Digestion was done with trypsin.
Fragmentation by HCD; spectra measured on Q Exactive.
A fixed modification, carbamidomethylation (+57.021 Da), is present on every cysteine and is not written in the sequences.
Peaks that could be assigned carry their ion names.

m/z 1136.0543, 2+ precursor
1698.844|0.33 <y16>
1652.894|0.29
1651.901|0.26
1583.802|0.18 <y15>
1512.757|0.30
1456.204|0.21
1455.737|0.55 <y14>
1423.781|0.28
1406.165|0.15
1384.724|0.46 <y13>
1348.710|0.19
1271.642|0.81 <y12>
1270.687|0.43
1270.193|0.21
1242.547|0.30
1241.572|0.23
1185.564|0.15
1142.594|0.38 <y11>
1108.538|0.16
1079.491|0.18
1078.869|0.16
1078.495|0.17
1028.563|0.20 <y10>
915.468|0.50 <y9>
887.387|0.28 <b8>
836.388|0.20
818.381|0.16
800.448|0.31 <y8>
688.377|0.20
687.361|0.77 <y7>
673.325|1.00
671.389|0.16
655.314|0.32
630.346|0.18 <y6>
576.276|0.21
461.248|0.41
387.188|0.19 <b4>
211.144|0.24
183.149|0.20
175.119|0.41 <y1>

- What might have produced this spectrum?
  * ADVTWDQAIENIDIGGPAMVR: very strong

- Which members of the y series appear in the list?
  y1, y6, y7, y8, y9, y10, y11, y12, y13, y14, y15 and y16.

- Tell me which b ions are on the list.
  b4 and b8.

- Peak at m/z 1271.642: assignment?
  At m/z 1271.642: y12, corresponding to the last 12 residues (ENIDIGGPAMVR), charge 1+.

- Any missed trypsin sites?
  Zero.